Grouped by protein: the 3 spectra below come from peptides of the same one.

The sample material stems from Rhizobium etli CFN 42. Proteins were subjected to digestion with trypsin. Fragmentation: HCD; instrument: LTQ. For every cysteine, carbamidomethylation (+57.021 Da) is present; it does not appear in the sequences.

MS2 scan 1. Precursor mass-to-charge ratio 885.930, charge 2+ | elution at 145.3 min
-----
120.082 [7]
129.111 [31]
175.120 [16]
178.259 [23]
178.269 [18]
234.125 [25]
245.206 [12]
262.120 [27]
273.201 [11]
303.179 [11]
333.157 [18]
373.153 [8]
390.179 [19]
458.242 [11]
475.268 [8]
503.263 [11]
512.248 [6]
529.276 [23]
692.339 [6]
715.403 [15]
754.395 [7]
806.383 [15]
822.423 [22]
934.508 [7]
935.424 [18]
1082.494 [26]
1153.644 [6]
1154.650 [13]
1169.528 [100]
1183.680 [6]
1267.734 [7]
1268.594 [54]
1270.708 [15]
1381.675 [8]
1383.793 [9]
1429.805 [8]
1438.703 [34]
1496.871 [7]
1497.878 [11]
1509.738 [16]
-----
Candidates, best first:
1) NFAGLVSFENYPEGAR - 99%
Explained peaks: {"1169.53": "y10", "1268.59": "y11", "1438.70": "y13", "262.12": "b2", "1082.49": "y9", "234.13": "a2", "529.28": "y5", "390.18": "b4", "935.42": "y8", "333.16": "b3", "175.12": "y1", "1509.74": "y14", "806.38": "y7", "503.26": "b5", "303.18": "y3", "1381.68": "y12", "475.27": "a5", "373.15": "b4-NH3", "120.08": "imm(F)", "512.25": "y5-NH3", "692.34": "y6"}

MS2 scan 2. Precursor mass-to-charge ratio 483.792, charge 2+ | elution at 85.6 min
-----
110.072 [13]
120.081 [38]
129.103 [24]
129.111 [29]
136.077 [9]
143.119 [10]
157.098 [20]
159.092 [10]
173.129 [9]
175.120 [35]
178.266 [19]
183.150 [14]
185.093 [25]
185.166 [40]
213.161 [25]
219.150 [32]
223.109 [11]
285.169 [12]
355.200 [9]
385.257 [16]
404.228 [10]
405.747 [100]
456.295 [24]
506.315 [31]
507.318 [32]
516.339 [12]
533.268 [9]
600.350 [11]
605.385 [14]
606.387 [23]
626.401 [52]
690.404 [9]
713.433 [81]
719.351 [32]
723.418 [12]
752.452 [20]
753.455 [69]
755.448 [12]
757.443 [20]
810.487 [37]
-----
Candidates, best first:
1) GVPSGLAPLR - 99%
Explained peaks: {"405.75": "y8++", "713.43": "y7", "626.40": "y6", "810.49": "y8", "175.12": "y1", "129.10": "a2", "456.30": "y4", "157.10": "b2", "385.26": "y3", "355.20": "internal-PSGL"}

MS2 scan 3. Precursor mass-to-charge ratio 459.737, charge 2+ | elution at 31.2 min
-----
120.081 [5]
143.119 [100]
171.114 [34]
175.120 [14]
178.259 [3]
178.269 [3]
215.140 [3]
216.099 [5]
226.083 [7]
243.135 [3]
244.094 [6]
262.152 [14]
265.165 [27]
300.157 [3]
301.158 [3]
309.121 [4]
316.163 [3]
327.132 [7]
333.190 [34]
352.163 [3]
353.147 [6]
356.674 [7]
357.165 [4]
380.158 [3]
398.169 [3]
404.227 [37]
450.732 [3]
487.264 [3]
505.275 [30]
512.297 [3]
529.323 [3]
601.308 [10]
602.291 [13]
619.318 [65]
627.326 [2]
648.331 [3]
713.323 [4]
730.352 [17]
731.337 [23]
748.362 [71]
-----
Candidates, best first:
1) GLENTAASR - 99%
Explained peaks: {"143.12": "a2", "748.36": "y7", "619.32": "y6", "404.23": "y4", "333.19": "y3", "171.11": "b2", "505.28": "y5", "731.34": "y7-NH3", "730.35": "y7-H2O", "262.15": "y2", "175.12": "y1", "602.29": "y6-NH3", "601.31": "y6-H2O", "226.08": "internal-EN-H2O", "244.09": "internal-EN", "216.10": "internal-NT", "301.16": "y6-H2O++", "487.26": "y5-H2O", "300.16": "b3", "450.73": "p-H2O++", "316.16": "y3-NH3", "243.14": "internal-LE", "215.14": "internal-LE-CO"}

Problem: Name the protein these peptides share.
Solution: Transport secretion system IV, VirB4 protein (virB4a, Q2K2D4).

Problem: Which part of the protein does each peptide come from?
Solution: NFAGLVSFENYPEGAR (383-398), GVPSGLAPLR (487-496), GLENTAASR (497-505).

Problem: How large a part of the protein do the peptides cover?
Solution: Covered residues: 35/789 (4%).